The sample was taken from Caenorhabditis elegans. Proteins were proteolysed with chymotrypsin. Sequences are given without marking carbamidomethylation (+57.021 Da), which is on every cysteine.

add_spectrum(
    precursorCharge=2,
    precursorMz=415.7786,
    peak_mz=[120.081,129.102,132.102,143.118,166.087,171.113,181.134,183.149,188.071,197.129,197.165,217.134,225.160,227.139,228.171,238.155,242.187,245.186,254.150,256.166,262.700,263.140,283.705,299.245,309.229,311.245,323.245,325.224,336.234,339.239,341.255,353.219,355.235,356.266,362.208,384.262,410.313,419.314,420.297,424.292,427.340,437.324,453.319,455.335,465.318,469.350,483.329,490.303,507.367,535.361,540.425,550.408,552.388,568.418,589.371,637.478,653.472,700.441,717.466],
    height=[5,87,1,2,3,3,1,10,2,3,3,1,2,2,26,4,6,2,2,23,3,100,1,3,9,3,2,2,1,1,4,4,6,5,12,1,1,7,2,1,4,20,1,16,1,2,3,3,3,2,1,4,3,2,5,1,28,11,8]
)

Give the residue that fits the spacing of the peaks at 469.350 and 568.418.
Measured gap 99.068 versus residue mass 99.068: a match to valine (V).

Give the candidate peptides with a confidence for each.
IKVKVPF
Confidence in the match: secure, 99%
Competing matches: nothing close

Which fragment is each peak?
120.081 = Imm-F, 166.087 = y1, 225.160 = b2-NH3, 242.187 = b2, 263.140 = y2, 323.245 = b3-H2O, 325.224 = internal-KVP, 341.255 = b3, 356.266 = internal-KVK, 362.208 = y3, 424.292 = internal-VKVP, 455.335 = internal-KVKV, 469.350 = b4, 490.303 = y4, 540.425 = a5, 550.408 = b5-H2O, 568.418 = b5, 589.371 = y5, 700.441 = y6-NH3, 717.466 = y6

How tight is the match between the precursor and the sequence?
The error is +0.1 ppm, given a calculated m/z of 415.7786.

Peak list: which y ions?
y1, y2, y3, y4, y5 and y6.

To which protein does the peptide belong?
Electron transfer flavoprotein subunit beta (etfb-1, Q9TXI4), residues 171 to 177.

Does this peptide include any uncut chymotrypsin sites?
Count: 0.